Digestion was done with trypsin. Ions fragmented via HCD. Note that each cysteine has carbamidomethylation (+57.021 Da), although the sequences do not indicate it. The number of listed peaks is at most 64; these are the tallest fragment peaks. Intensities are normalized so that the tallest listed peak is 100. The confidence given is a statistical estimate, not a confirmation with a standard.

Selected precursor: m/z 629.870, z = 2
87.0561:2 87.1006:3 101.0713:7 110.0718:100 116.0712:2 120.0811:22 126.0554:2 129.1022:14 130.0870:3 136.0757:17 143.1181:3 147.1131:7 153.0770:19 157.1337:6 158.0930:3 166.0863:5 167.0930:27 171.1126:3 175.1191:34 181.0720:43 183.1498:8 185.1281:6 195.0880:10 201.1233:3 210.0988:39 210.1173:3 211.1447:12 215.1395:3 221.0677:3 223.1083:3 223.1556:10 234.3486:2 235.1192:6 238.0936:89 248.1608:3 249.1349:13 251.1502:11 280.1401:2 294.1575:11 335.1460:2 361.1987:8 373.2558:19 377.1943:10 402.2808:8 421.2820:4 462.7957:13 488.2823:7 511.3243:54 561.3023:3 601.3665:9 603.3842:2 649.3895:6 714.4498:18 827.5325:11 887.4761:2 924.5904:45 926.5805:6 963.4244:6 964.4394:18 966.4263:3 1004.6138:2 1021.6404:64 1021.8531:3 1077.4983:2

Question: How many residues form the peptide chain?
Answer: Number of residues: 11.

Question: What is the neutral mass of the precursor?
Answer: Neutral mass: 1257.725 Da; formula: (m/z − 1.00728) × 2.

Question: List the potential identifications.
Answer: (+43.01)-GHPPLLLDVVR, 99%

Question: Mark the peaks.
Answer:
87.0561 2 none
87.1006 3 none
101.0713 7 none
110.0718 100 H immonium
116.0712 2 none
120.0811 22 none
126.0554 2 none
129.1022 14 none
130.0870 3 none
136.0757 17 none
143.1181 3 none
147.1131 7 none
153.0770 19 none
157.1337 6 none
158.0930 3 y1-NH3
166.0863 5 none
167.0930 27 none
171.1126 3 none
175.1191 34 y1
181.0720 43 none
183.1498 8 internal-PL-CO
185.1281 6 none
195.0880 10 none
201.1233 3 none
210.0988 39 a2
210.1173 3 none
211.1447 12 internal-PL
215.1395 3 none
221.0677 3 none
223.1083 3 none
223.1556 10 none
234.3486 2 none
235.1192 6 internal-HP
238.0936 89 b2
248.1608 3 none
249.1349 13 none
251.1502 11 none
280.1401 2 none
294.1575 11 none
335.1460 2 b3
361.1987 8 none
373.2558 19 y3
377.1943 10 none
402.2808 8 none
421.2820 4 internal-PPLL
462.7957 13 y8^2
488.2823 7 y4
511.3243 54 y9^2
561.3023 3 none
601.3665 9 y5
603.3842 2 none
649.3895 6 internal-PPLLLD
714.4498 18 y6
827.5325 11 y7
887.4761 2 none
924.5904 45 y8
926.5805 6 none
963.4244 6 none
964.4394 18 none
966.4263 3 none
1004.6138 2 y9-NH3
1021.6404 64 y9
1021.8531 3 none
1077.4983 2 none

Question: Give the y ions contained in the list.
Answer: y1, y3, y4, y5, y6, y7, y8 and y9.

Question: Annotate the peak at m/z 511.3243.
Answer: m/z 511.3243: y9^2, the last 9 residues (PPLLLDVVR), charge 2+.

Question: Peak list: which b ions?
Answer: b2 and b3.

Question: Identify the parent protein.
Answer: Peroxisomal membrane protein 11B (PEX11B, O96011), residues 203 to 213.